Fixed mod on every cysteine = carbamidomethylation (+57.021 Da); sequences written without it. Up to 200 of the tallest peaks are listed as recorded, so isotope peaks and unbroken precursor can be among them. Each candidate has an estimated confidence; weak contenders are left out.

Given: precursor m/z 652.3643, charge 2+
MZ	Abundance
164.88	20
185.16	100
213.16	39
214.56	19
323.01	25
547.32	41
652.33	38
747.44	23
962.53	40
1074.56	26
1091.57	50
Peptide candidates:
1. VIENTTVGTNKK (confidence 90%)
PTMs: none; Elemental formula: C55H98N16O20; Precursor mass error: -0.2 ppm; Backbone bonds with an ion: 4 of 11
Matched peaks:
m/z 185.16: a2
m/z 213.16: b2
m/z 547.32: y5
m/z 747.44: y7
m/z 962.53: y9
m/z 1091.57: y10

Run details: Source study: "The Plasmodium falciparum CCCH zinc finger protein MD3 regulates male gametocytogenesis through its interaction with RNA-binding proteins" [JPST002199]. The study asks how the CCCH zinc finger protein MD3 controls male gametocyte development in Plasmodium falciparum. Proximity labelling (BioID) of MD3 in gametocytes, followed by mass spectrometry of the biotinylated proteins, was used to map its interaction network. BioID proximity labelling in gametocytes, streptavidin enrichment of biotinylated proteins, then LC-MS/MS proteomics. Conditions of this sample: organism: Plasmodium falciparum. The proteins had been digested by trypsin. Fragmentation type: HCD.